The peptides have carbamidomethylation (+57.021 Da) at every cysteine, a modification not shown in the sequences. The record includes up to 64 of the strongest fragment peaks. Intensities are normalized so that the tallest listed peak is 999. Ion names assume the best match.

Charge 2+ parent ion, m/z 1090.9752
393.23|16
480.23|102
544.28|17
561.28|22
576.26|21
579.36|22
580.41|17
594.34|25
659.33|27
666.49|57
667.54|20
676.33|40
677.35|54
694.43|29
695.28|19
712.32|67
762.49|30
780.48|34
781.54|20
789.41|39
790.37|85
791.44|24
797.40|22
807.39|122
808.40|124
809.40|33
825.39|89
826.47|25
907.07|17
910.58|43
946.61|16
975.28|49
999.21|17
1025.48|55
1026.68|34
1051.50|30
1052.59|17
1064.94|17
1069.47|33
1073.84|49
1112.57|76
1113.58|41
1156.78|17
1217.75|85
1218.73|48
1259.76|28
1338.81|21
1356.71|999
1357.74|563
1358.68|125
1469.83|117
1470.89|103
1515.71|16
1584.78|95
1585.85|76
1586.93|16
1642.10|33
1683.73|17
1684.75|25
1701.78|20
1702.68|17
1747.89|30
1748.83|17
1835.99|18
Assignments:
y3 393.23
y4 480.23
y5-H2O 561.28
y6 666.49
y6 M+1 667.54
b6-H2O 694.43
b6 712.32
a7 797.40
b7-H2O 807.39
b7-NH3 808.40
b7-NH3 M+1 809.40
b7 825.39
b7 M+1 826.47
y8 910.58
y9 1025.48
b9-H2O 1051.50
b9 1069.47
y10 1112.57
y10 M+1 1113.58
y11 1259.76
y12-H2O 1338.81
y12 1356.71
y12 M+1 1357.74
y13 1469.83
y13 M+1 1470.89
b13 1515.71
y14 1584.78
y14 M+1 1585.85
b15-H2O 1683.73
b15-NH3 1684.75
b15 1701.78
b15 M+1 1702.68
y15 1747.89
y15 M+1 1748.83
Proposed peptide: TMNSYDLPFSDEDSVSFAR
Probability: 0.99
Precursor error: -0.4 ppm; Share of listed intensity explained: 75%; Bonds covered: 11 of 18; Protein match: Uncharacterized protein (Tb09.160.3220, Q38F80); Protein's organism: Trypanosoma brucei; Order not shown by the fragments: T1-S4, E12-D13, S14-V15, F17-R19

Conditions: The sample is from Trypanosoma brucei brucei TREU927. Conditions of this sample: strain: TREU927; material: affinity-purified mitoribosomal small subunit assembly intermediate. Enzyme used for proteolysis: trypsin. These spectra were measured on LTQ Orbitrap Elite. Fragments were measured at unit resolution, so match them within 0.5 m/z.